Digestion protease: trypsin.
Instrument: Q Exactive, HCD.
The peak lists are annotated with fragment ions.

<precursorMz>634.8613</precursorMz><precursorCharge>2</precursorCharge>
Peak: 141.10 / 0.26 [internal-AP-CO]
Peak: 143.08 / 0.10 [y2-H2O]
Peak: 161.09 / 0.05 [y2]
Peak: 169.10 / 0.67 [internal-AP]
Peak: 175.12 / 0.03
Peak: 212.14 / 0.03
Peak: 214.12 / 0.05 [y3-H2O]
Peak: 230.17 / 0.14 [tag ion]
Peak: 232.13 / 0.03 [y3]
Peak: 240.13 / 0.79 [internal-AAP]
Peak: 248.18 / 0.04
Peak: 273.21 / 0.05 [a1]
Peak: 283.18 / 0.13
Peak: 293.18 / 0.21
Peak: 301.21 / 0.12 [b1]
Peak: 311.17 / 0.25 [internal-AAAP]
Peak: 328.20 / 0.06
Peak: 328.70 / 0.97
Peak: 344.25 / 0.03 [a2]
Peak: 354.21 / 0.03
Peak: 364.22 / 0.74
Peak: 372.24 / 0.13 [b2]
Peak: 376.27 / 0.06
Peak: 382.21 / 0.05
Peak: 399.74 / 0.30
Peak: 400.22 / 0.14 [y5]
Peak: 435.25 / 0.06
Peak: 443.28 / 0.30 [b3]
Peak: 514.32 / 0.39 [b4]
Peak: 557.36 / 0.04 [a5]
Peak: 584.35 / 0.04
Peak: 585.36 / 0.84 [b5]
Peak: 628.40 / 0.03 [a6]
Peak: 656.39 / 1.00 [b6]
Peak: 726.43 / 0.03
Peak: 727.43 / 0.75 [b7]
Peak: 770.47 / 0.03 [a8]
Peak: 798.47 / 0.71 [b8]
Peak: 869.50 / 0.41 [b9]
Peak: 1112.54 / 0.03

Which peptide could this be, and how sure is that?
(+229.16)-AAAAAAAAAPAAAA
How sure: near certain, 99%